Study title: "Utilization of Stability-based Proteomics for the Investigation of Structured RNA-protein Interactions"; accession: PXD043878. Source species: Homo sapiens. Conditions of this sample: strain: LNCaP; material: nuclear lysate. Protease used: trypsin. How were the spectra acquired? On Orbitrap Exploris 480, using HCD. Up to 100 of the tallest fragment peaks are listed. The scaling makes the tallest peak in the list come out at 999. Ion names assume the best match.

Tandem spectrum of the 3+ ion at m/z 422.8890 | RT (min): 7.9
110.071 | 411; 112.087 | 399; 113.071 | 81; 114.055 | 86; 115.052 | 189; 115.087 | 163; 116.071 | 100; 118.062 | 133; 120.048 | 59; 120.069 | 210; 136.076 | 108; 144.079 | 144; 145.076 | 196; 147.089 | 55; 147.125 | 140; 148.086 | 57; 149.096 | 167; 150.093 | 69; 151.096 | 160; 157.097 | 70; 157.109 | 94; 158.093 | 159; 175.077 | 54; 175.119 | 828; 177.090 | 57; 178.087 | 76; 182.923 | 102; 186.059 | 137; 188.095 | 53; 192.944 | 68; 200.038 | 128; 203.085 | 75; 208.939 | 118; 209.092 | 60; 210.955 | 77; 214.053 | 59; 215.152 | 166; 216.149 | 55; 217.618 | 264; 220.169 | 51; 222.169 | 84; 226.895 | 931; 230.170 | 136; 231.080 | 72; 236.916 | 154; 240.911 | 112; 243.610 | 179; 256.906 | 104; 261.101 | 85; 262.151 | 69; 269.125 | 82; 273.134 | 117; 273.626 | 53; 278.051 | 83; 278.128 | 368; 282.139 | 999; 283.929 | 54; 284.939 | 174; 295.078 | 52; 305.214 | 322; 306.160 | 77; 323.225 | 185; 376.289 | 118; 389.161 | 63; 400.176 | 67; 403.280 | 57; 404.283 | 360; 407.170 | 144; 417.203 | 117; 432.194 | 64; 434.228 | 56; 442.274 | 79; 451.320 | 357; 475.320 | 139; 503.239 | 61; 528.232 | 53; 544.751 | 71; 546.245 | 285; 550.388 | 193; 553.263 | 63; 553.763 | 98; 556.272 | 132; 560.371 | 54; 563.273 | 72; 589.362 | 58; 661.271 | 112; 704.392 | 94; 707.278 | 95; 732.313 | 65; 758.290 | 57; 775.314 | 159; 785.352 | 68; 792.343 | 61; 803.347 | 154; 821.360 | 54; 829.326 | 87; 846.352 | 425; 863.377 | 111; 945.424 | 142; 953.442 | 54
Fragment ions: 175.12 y1 +R, 278.13 y2 +C, 434.23 y3 +R, 217.62 y3++, 563.27 y4 +E, 282.14 y4++, 792.34 y6 +ND, 863.38 y7 +A, 432.19 y7++, 404.28 b1 +[TMTpro]-V, 475.32 b2 +A, 589.36 b3 +N, 704.39 b4 +D, 157.11 y1-H2O, 158.09 y1-NH3, 261.10 y2-NH3, 417.20 y3-NH3, 546.25 y4-NH3, 273.13 y4-H2O++, 273.63 y4-NH3++, 661.27 y5-NH3, 775.31 y6-NH3, 846.35 y7-NH3, 376.29 a1, 389.16 internal-ERC, 112.09 Imm-R-NH3, 305.21 intact tag
Proposed sequence: [TMTpro]-VANDERCR
Match confidence: near certain, 99%
Next best: none close
Matched intensity: 41%
Backbone bonds with an ion: 7 of 7
Protein match: Cleavage and polyadenylation specificity factor subunit 7 (CPSF7, Q8N684)
Neutral mass: 1265.645 Da
Order not shown by the fragments: none